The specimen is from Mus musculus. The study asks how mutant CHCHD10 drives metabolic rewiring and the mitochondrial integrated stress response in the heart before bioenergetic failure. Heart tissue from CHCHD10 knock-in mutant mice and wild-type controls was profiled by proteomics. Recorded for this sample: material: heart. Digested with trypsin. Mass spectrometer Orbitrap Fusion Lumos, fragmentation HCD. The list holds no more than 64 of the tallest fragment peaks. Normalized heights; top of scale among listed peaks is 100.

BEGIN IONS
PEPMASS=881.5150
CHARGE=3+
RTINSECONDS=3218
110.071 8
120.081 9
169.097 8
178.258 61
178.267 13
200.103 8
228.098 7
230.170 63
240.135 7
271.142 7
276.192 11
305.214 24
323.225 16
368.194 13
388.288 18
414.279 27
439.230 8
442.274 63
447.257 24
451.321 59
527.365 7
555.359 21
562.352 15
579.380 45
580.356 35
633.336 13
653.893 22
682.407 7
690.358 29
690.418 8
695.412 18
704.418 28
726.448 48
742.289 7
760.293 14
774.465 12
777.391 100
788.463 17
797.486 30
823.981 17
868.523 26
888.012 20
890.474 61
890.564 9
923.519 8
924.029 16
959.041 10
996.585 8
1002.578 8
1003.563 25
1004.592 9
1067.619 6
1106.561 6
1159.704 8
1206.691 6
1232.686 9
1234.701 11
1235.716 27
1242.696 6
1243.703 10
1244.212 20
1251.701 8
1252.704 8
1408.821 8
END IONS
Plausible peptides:
* [TMTpro]-HLGK[TMTpro]DFTPAAQAAFQK[TMTpro]	99%
Precursor mass error: +2.6 ppm
Residues the ladder does not order: G3-D5, P8-A9
Identified fragments:
442.274  b1
451.321  y1
726.448  y3
579.380  y2
580.356  b5²⁺
797.486  y4
704.418  b7²⁺
414.279  a1
1235.716  y9
868.523  y5
305.214  intact tag
653.893  b6²⁺
555.359  b2
888.012  b11²⁺
695.412  b7-H2O²⁺
823.981  b10²⁺
788.463  b9²⁺
562.352  y2-NH3
368.194  PAAQ internal
959.041  b13²⁺
120.081  imm F
169.097  PA internal
1159.704  b5
110.071  imm H
200.103  AQ internal
439.230  PAAQA internal
996.585  y6
240.135  PAA internal
271.142  AAQ internal
527.365  a2
1067.619  y7